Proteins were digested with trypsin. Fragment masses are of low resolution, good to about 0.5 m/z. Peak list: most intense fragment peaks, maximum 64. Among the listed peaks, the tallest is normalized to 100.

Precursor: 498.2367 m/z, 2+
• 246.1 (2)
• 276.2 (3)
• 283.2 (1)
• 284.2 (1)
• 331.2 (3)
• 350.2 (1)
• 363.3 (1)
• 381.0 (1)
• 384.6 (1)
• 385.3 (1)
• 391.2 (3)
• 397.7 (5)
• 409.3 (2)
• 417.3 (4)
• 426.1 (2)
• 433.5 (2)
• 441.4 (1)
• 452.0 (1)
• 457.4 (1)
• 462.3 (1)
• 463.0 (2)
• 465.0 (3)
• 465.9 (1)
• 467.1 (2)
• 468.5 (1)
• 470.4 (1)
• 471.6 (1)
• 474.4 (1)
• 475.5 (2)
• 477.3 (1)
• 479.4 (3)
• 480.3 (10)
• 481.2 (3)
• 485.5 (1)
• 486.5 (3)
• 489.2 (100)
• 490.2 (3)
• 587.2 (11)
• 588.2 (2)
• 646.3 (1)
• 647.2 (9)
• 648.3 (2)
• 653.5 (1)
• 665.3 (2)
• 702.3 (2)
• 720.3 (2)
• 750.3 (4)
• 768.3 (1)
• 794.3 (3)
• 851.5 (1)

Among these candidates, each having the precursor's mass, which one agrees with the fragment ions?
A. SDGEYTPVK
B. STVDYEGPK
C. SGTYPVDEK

SGTYPVDEK (C). A count of matched b and y ions gives 3 for A, 0 for B and 10 for C.

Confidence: 0.99
Matched peaks: 276.2 [y2+], 409.3 [b4+], 417.3 [y7-H2O++], 489.2 [prec-H2O++], 587.2 [y5+ or b6-H2O+], 750.3 [y6+]